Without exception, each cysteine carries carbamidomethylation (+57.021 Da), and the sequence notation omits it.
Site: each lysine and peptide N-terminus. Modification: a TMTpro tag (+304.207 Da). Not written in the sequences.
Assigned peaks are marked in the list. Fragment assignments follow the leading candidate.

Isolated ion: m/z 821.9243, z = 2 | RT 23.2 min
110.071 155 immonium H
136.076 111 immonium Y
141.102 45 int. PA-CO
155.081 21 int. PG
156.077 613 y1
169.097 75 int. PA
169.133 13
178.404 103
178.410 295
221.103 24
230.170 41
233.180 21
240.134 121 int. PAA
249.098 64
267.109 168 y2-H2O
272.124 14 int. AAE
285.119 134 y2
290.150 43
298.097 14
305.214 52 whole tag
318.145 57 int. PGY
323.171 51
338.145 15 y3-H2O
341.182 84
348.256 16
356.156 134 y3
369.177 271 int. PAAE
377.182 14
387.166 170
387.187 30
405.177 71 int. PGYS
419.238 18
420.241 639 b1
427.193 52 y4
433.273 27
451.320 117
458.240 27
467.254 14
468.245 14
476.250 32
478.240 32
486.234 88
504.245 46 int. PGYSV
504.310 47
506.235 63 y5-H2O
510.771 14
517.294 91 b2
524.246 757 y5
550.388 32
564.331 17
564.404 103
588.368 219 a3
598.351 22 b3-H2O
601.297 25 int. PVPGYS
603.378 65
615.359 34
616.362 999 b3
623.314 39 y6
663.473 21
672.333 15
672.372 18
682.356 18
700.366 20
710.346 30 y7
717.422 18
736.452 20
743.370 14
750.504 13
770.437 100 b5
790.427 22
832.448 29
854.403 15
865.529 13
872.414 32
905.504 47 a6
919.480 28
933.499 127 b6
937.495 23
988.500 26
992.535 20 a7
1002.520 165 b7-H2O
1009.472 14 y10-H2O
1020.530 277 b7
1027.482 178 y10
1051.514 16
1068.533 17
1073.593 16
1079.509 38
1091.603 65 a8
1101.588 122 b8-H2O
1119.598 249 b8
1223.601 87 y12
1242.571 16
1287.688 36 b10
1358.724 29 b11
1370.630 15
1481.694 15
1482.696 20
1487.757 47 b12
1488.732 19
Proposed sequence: DPVPGYSVPAAEH
Match probability: 0.99
PTMs: only the fixed ones
Calculated monoisotopic mass: 1641.8323 Da
Matched intensity: 75%
Bonds covered: 11 of 12
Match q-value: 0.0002
Source protein: Nicotinamide phosphoribosyltransferase (NAMPT, P43490)
Residues: 235-247
Species: Homo sapiens
Peptide ends: one end was not made by the enzyme
Stretches of unproven order: P4-G5

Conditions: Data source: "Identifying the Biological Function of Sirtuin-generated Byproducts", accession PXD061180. The sample was taken from Homo sapiens. Experimental condition: strain: HCT116; material: cell lysate; extract: soluble fraction after 48-58 °C heat gradient; multiplexed treatments: water control, O-acetyl-ADP-ribose, ADP-ribose, nicotinamide, NAD, AMP (1 mM each). The peptides come from proteins digested with trypsin. How were the spectra acquired? On Orbitrap Fusion Lumos, using HCD.